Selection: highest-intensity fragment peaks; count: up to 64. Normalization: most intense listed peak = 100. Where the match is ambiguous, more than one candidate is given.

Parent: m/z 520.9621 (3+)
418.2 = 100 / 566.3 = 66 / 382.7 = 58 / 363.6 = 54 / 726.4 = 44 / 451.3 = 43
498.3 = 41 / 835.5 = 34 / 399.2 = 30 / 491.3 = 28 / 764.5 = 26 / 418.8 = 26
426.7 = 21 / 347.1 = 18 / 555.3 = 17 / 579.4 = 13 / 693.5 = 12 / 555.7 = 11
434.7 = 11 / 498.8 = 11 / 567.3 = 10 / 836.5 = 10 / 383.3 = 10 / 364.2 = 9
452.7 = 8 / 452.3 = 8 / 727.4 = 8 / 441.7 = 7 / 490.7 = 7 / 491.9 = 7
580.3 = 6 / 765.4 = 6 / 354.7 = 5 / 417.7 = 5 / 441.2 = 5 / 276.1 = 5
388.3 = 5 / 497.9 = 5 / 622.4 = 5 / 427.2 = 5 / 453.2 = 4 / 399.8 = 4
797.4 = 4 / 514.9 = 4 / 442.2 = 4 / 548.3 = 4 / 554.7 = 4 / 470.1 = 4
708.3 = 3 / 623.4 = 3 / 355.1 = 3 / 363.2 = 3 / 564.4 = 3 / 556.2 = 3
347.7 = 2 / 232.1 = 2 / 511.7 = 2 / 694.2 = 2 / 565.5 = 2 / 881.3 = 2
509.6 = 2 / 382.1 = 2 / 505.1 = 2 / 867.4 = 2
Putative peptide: (+304.21)-AVFAAAC(+57.02)DK(+304.21), 0.99
Chemical formula: C57[13C]14H115N13[15N]4O19S
Bonds covered: 6 of 8
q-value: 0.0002
Protein's organism: Streptomyces formicae
Peak labels:
* 418.2 = b6^2
* 566.3 = y2
* 382.7 = b5^2
* 363.6 = y3^2
* 726.4 = y3
* 451.3 = y1
* 498.3 = b7^2
* 835.5 = b6
* 399.2 = y4^2
* 764.5 = b5
* 347.1 = b4^2
* 693.5 = b4
* 555.7 = b8^2
* 434.7 = y5^2
* 567.3 = y2 13C
* 836.5 = b6 13C
* 452.3 = y1 13C
* 727.4 = y3 13C
* 765.4 = b5 13C
* 622.4 = b3
* 797.4 = y4
* 548.3 = y2-H2O

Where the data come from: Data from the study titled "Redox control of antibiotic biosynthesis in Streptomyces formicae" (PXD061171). The specimen is from Streptomyces formicae. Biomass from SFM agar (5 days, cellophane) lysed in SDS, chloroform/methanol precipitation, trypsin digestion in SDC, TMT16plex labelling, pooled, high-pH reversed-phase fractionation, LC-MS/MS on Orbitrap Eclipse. Sample details: material: whole-cell biomass; medium: SFM agar; time: 5 days growth. Enzyme used for proteolysis: trypsin. Peptides were fragmented with CID and the spectra were recorded on Orbitrap Eclipse. Fragment m/z values are accurate only to about 0.5.